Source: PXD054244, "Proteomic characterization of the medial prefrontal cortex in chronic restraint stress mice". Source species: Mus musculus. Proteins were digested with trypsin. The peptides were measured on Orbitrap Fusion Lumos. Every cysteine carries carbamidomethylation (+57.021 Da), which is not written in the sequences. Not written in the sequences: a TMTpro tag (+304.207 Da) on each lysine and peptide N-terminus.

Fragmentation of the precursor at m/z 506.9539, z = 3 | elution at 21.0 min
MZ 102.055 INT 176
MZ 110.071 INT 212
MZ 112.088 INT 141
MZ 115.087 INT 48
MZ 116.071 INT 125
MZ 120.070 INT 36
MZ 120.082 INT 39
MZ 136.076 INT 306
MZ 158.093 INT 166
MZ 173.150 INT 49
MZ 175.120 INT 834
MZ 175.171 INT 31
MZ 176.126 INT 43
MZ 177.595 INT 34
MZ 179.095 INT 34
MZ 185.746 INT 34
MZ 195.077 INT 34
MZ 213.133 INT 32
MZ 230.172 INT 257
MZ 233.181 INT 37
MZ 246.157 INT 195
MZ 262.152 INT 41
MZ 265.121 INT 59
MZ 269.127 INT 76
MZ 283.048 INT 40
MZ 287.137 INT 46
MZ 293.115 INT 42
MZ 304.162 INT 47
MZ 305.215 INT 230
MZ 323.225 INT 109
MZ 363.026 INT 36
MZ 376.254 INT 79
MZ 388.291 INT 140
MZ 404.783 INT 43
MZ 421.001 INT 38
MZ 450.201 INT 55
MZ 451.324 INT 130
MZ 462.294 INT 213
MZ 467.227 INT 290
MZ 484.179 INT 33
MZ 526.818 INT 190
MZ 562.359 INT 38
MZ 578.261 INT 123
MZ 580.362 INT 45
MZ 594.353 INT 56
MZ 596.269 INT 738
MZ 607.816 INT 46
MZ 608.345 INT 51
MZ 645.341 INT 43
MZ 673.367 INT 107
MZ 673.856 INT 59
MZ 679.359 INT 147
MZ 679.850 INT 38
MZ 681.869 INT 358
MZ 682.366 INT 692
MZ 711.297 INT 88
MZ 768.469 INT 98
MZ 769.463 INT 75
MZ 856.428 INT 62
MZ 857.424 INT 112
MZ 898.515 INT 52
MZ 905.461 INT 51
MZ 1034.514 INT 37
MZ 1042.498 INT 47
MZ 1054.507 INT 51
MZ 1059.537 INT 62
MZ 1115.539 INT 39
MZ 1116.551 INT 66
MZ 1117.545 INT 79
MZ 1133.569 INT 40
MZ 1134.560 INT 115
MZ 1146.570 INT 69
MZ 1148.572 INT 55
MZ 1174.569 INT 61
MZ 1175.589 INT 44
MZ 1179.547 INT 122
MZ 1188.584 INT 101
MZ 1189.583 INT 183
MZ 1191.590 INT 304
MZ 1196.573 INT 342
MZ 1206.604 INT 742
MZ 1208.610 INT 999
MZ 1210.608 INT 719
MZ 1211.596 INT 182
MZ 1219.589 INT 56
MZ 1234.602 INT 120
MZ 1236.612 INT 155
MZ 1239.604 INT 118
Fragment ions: 175.120 -> y1+ +R; 304.162 -> y2+ +E; 467.227 -> y3+ +Y; 596.269 -> y4+ +E; 711.297 -> y5+ +D; 376.254 -> b1+ +A; 404.783 -> b2++ +K; 462.294 -> b3++ +D; 526.818 -> b4++ +E; 608.345 -> b5++ +Y; 158.093 -> y1-NH3+; 287.137 -> y2-NH3+; 450.201 -> y3-NH3+; 578.261 -> y4-H2O+; 102.055 -> E immonium; 112.088 -> R-NH3 immonium; 136.076 -> Y immonium; 305.215 -> intact tag
Proposed peptide: AKDEYER (0.99)
Molecular formula: C54[13C]14H109N13[15N]4O21
Theoretical neutral mass: 1517.8335 Da
Precursor mass error: +4.2 ppm
Bonds covered: 6 of 6
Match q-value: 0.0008
Source protein: mRNA-decapping enzyme 1A (Dcp1a, Q91YD3)
Order not shown by the fragments: none